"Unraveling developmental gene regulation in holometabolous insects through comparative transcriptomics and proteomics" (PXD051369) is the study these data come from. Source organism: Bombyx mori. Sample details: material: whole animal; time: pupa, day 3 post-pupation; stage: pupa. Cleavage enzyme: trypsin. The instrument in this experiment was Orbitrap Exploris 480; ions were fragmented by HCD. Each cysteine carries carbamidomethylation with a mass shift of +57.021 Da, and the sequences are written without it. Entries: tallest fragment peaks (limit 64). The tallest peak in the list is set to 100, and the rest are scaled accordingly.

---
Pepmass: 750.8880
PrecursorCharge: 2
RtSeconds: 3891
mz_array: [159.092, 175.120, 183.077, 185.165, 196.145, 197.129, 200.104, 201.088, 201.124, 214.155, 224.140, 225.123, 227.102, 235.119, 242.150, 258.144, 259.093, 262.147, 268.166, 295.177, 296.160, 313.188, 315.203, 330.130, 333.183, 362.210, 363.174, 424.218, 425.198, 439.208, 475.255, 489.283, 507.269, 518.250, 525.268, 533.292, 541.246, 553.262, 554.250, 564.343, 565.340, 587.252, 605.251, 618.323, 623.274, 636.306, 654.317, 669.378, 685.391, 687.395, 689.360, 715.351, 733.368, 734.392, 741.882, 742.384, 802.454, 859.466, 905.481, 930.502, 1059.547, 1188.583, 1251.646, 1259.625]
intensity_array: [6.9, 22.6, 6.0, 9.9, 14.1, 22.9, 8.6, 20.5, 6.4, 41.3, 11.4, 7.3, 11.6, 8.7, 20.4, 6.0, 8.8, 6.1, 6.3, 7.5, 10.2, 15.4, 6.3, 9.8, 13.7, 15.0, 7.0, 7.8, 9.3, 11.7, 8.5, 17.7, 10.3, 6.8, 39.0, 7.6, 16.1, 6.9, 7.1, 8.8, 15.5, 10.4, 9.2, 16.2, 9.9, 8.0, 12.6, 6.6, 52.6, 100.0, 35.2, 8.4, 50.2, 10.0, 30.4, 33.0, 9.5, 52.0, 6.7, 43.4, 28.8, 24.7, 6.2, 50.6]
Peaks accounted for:
175.120,y1
489.283,y5
618.323,y6
689.360,y7
859.466,y9
930.502,y10
1059.547,y11
1188.583,y12
1259.625,y13
242.150,b2
313.188,b3
224.140,b2-H2O
225.123,b2-NH3
295.177,b3-H2O
296.160,b3-NH3
424.218,b4-H2O
553.262,b5-H2O
554.250,b5-NH3
214.155,a2
741.882,precursor-H2O²⁺
183.077,int(AE-H2O)
201.088,int(AE)
258.144,int(VAS)
259.093,int(EE)
330.130,int(AEE)
742.384,precursor-H2O²⁺ 13C
Best hit: QLAEEAGLAEGVASR
ID confidence: very strong
PTMs: none
Calculated monoisotopic mass: 1499.7580 Da
Precursor mass error: +2.3 ppm
Intensity explained: 48%
Observed mass: 1499.761 Da
Order not shown by the fragments: Q1-L2, G7-L8, G11-S14